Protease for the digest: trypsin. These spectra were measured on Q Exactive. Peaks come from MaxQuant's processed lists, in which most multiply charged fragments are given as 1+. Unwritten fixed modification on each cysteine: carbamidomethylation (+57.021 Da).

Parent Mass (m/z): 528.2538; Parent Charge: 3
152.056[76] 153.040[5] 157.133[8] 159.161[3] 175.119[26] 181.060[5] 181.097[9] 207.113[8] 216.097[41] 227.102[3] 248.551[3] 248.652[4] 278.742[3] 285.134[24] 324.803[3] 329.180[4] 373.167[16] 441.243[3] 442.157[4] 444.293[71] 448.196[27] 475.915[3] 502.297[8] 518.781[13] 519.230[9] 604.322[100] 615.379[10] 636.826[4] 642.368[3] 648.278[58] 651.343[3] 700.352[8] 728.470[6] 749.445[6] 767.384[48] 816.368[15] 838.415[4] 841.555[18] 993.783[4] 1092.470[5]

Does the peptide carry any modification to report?
No modifications to list.

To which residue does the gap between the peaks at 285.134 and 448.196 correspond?
The spacing comes out at 163.062. That corresponds to tyrosine (Y), residue mass 163.063.

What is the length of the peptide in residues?
13 residues long.

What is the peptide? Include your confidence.
FHYAEPAYCGLVR
Chance of being right: 0.99
Close rivals: n/a

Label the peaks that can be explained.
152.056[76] [?] 153.040[5] [?] 157.133[8] [?] 159.161[3] [?] 175.119[26] [y1+] 181.060[5] [?] 181.097[9] [?] 207.113[8] [?] 216.097[41] [?] 227.102[3] [int(EP)] 248.551[3] [?] 248.652[4] [?] 278.742[3] [?] 285.134[24] [b2+] 324.803[3] [?] 329.180[4] [?] 373.167[16] [b6++] 441.243[3] [?] 442.157[4] [?] 444.293[71] [y4+] 448.196[27] [b3+] 475.915[3] [?] 502.297[8] [?] 518.781[13] [?] 519.230[9] [b4+] 604.322[100] [y5+] 615.379[10] [?] 636.826[4] [?] 642.368[3] [?] 648.278[58] [b5+] 651.343[3] [?] 700.352[8] [?] 728.470[6] [?] 749.445[6] [?] 767.384[48] [y6+] 816.368[15] [b7+] 838.415[4] [y7+] 841.555[18] [?] 993.783[4] [?] 1092.470[5] [?]

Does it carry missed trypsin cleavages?
No missed sites.